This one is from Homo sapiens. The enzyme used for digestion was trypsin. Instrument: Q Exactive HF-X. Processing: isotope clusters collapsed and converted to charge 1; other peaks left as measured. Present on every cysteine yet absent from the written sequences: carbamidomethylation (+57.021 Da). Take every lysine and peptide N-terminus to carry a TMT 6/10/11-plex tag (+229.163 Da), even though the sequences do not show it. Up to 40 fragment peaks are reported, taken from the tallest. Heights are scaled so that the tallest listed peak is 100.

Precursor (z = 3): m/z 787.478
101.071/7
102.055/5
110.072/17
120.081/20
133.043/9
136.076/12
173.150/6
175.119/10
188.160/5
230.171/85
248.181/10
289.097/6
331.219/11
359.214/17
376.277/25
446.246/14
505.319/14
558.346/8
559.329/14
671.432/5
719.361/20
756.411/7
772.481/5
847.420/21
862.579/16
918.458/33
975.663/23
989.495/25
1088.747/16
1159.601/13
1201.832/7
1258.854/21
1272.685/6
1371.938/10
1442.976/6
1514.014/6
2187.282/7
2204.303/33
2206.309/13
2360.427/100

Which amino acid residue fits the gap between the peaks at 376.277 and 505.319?
They sit 129.042 apart, and that matches glutamate (E) (residue mass 129.043).

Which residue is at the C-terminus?
Lysine (K)

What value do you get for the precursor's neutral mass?
From (m/z − 1.00728) × 3 we get 2359.412 Da.

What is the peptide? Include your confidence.
ESLCQAALGLILKEK [99%]

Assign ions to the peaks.
2360.43	precursor
230.17	whole tag
918.46	b6
989.50	b7
376.28	y1
975.66	y4
847.42	b5
1258.85	y7
719.36	b4
359.21	b1
1088.75	y5
862.58	y3
505.32	y2
559.33	b3
446.25	b2
1159.60	b9
331.22	a1
1371.94	y8
133.04	imm C(cam)
101.07	imm Q
1201.83	y6
1442.98	y9
1514.01	y10
289.10	int. CQ
1272.69	b10
102.06	imm E

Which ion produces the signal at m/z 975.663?
For m/z 975.663, the assignment is y4: the last 4 residues (LKEK), charge 1+.